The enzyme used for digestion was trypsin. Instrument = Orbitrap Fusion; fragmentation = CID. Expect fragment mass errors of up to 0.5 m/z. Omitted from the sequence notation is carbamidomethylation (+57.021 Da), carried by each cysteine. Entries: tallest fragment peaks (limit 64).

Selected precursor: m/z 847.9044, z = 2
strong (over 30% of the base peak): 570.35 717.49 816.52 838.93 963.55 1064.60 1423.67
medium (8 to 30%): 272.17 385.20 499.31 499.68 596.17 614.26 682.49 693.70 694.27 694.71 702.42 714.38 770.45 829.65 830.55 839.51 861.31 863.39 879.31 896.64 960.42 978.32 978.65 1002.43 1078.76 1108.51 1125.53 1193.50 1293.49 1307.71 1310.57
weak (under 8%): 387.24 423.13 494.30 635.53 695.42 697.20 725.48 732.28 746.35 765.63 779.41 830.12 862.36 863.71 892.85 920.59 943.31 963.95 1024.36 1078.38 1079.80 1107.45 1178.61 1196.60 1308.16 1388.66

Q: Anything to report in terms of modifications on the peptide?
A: No, none to report.

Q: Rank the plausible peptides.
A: GGDSANETFVFANLPR [very high, 99%]

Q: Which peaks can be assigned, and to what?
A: 272.17: y2 | 385.20: y3 | 499.31: y4 | 570.35: y5 | 614.26: b7-NH3 | 717.49: y6 | 732.28: b8 | 816.52: y7 | 838.93: prec-H2O++ | 861.31: b9-H2O | 879.31: b9 | 960.42: b10-H2O | 963.55: y8 | 978.32: b10 | 1064.60: y9 | 1107.45: b11-H2O | 1108.51: b11-NH3 | 1125.53: b11 | 1178.61: b12-H2O | 1193.50: y10 | 1196.60: b12 | 1293.49: b13-NH3 | 1307.71: y11 | 1310.57: b13 | 1423.67: b14

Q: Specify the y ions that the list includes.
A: y2, y3, y4, y5, y6, y7, y8, y9, y10 and y11.

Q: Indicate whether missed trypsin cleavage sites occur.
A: The peptide contains none.

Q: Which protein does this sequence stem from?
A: Uncharacterized protein (AB1Y20_023525, A0AB34JE04), residues 147 to 162.